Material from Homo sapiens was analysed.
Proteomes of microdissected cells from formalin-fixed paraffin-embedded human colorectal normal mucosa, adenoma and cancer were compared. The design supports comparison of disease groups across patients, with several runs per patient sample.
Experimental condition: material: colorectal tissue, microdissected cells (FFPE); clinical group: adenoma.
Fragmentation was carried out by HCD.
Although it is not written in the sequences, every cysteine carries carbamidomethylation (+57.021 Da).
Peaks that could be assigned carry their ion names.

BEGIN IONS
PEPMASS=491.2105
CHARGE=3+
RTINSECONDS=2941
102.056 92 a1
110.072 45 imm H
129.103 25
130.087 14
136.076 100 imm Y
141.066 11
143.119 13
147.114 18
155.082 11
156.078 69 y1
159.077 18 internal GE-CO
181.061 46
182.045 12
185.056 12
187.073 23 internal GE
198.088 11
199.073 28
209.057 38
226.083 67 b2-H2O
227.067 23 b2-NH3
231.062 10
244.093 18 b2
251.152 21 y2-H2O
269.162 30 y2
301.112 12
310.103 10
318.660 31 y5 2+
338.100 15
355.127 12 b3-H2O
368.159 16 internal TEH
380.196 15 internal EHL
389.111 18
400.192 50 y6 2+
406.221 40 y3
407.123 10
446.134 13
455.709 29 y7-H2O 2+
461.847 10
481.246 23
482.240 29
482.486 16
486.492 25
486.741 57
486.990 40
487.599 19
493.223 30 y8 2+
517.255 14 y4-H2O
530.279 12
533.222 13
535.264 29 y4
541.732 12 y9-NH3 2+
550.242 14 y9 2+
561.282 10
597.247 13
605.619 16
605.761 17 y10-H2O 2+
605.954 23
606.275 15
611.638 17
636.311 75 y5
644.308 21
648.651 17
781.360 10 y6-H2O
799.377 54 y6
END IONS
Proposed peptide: ENENGEYTEHLH (firm)
Chemical formula: C61H86N18O25 | Precursor error: +5.8 ppm | Share of listed intensity explained: 57% | Bonds covered: 9 of 11 | Protein: Alpha-globin transcription factor CP2 (TFCP2, Q12800) | Measured neutral mass: 1470.610 Da | Order not fixed by the main ion series: E1-N2, G5-E6